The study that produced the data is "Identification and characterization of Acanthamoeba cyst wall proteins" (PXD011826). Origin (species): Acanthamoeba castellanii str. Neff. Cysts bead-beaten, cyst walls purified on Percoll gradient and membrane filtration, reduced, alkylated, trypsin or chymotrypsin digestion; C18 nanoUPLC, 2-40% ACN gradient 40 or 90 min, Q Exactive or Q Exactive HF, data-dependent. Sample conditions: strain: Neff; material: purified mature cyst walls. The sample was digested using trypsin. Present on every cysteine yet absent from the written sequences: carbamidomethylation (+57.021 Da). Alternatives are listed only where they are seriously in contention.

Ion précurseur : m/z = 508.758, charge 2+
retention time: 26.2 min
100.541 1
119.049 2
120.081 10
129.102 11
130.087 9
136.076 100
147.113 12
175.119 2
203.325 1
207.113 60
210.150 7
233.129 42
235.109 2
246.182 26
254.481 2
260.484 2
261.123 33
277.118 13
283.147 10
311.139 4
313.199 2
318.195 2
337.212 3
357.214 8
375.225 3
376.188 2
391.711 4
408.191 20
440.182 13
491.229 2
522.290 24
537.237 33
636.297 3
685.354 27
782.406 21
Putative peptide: AYPYFEVK
Reliability: confident
Not ruled out: nothing close
Molecular formula: C51H69N9O13
Calculated mass: 1015.5015 Da
Backbone bonds with an ion: 6 of 7
Protein match: Twinarginine translocation pathway protein, putative (ACA1_068450, L8HFQ2)
Location: 247-254
Taxon: Acanthamoeba castellanii
Neutral mass: 1015.501 Da
Peak annotations:
100.541 1 = unassigned
119.049 2 = unassigned
120.081 10 = imm(F)
129.102 11 = y1-H2O+
130.087 9 = y1-NH3+
136.076 100 = imm(Y)
147.113 12 = y1+
175.119 2 = unassigned
203.325 1 = unassigned
207.113 60 = a2+
210.150 7 = unassigned
233.129 42 = internal-YP-CO
235.109 2 = b2+
246.182 26 = y2+
254.481 2 = unassigned
260.484 2 = unassigned
261.123 33 = internal-YP
277.118 13 = internal-FE
283.147 10 = internal-YF-CO
311.139 4 = internal-YF
313.199 2 = unassigned
318.195 2 = unassigned
337.212 3 = unassigned
357.214 8 = y3-H2O+
375.225 3 = y3+
376.188 2 = internal-FEV
391.711 4 = y6++
408.191 20 = internal-PYF
440.182 13 = internal-YFE
491.229 2 = unassigned
522.290 24 = y4+
537.237 33 = internal-PYFE
636.297 3 = unassigned
685.354 27 = y5+
782.406 21 = y6+